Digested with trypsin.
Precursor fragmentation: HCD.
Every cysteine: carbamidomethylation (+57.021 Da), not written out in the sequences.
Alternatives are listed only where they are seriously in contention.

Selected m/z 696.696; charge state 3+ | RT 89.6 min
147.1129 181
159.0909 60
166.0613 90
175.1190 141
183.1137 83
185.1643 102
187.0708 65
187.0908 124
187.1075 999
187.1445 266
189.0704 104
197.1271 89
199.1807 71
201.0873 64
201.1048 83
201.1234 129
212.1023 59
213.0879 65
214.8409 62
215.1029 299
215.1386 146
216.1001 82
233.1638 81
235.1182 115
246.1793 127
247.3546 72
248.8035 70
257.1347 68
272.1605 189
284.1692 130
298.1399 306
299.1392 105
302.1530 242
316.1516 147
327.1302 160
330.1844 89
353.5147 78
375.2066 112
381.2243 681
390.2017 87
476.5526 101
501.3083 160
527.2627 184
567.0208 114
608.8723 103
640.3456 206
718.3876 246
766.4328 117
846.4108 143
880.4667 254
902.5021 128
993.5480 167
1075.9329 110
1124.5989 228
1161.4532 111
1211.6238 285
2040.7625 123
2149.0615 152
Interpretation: DVTLGMLFSMINNTGLPHK 0.99
PTMs: none; Chemical formula: C92H150N24O27S2; Theoretical neutral mass: 2087.0544 Da; Measured neutral mass: 2087.066 Da; Residues the ladder does not order: D1-V2, L4-F8, N12-L16
Peak labels: [(147.1129, "y1"), (183.1137, "internal-VT-H2O"), (187.1075, "a2"), (187.1445, "internal-TL-CO"), (189.0704, "internal-GM"), (197.1271, "internal-TL-H2O"), (201.1234, "internal-VT"), (215.1029, "b2"), (215.1386, "internal-TL"), (216.1001, "internal-NT"), (235.1182, "internal-PH"), (272.1605, "internal-TLG"), (284.1692, "y2"), (298.1399, "b3-H2O"), (302.1530, "internal-LGM"), (316.1516, "b3"), (375.2066, "y7-NH3²⁺"), (381.2243, "y3"), (880.4667, "y8"), (993.5480, "y9"), (1124.5989, "y10"), (1211.6238, "y11")]